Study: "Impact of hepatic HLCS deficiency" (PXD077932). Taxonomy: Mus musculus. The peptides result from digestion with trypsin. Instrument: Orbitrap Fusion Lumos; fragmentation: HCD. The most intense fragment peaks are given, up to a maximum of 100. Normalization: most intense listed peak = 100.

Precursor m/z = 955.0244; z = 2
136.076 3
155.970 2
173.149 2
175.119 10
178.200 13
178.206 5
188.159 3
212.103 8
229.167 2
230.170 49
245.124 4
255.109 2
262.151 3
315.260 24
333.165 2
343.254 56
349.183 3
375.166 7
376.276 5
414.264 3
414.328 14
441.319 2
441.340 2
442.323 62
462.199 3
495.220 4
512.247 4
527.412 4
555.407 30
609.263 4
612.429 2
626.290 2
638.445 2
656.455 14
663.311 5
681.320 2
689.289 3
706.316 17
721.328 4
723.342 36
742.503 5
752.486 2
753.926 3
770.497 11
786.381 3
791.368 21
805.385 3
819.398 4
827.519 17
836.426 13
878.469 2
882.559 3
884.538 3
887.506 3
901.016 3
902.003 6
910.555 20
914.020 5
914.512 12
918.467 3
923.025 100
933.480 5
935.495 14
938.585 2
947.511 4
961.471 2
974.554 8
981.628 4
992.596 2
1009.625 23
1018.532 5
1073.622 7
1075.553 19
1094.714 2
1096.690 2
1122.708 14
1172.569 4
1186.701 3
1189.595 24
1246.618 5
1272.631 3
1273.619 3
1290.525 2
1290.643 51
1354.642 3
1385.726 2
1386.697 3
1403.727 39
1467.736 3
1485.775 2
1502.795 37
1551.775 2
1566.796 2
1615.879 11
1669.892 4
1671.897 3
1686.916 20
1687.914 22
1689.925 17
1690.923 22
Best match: (tmt)-LVITNGM(ox)VIPNYSSR
Assignment confidence: 99%
PTMs: a TMT 6/10/11-plex tag on the N-terminus and oxidation on M7
Share of listed intensity explained: 74%
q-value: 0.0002
Protein's organism: Mus musculus
Measured neutral mass: 1908.034 Da
Order not fixed by the main ion series: none
Labelled peaks:
136.076,Imm-Y
175.119,y1
230.170,cleaved tag
245.124,y2-17
262.151,y2
315.260,a1
343.254,b1
349.183,y3
375.166,PNY internal
414.328,a2
442.323,b2
462.199,PNYS internal
495.220,y4-17
512.247,y4
527.412,a3
555.407,b3
609.263,y5-17
626.290,y5
638.445,b4-18
656.455,b4
706.316,y6-17
723.342,y6
742.503,a5
752.486,b5-18
770.497,b5
819.398,y7-17
827.519,b6
836.426,y7
910.555,b7-64
918.467,y8-17
923.025,p-64^2+
935.495,y8
974.554,b7
1009.625,b8-64
1018.532,y9-64
1073.622,b8
1075.553,y10-64
1122.708,b9-64
1186.701,b9
1189.595,y11-64
1290.643,y12-64
1354.642,y12
1403.727,y13-64
1467.736,y13
1502.795,y14-64
1566.796,y14